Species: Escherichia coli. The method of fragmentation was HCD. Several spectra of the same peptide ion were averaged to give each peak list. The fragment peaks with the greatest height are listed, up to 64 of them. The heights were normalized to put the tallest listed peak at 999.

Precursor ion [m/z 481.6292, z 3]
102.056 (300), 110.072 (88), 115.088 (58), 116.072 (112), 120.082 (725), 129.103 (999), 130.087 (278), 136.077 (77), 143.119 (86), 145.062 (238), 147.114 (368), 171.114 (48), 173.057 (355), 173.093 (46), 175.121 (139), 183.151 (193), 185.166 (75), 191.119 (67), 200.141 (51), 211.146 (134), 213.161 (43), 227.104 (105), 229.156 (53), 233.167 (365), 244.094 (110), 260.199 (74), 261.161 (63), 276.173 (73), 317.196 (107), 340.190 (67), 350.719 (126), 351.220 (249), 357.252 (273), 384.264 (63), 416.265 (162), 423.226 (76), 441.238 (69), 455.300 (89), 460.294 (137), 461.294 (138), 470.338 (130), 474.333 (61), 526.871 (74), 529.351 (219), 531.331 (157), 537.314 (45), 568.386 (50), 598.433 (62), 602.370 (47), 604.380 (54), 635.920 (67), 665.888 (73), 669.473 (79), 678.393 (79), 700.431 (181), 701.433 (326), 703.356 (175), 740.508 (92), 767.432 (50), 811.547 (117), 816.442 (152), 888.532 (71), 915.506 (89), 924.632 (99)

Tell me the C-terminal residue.
Lysine [K].

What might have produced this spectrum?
{"(carb)-EAFKLAAAKLPIK": 0.99}

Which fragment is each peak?
147.114 → y_1
260.199 → y_2
357.252 → y_3
470.338 → y_4
598.433 → y_5
669.473 → y_6
740.508 → y_7
811.547 → y_8
924.632 → y_9
526.871 → y_10²⁺
635.920 → y_12²⁺
173.057 → b_1
244.094 → b_2
129.103 → y_1-H2O
130.087 → y_1-NH3
145.062 → a_1
384.264 → int. KLAA
460.294 → int. AFKL
102.056 → Imm-E
120.082 → Imm-F

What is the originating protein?
Large ribosomal subunit protein uL16 (rplP, P0ADY7), residues 115 to 127.

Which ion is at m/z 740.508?
The peak at m/z 740.508 belongs to y_7, i.e. the last 7 residues (AAKLPIK), charge 1+.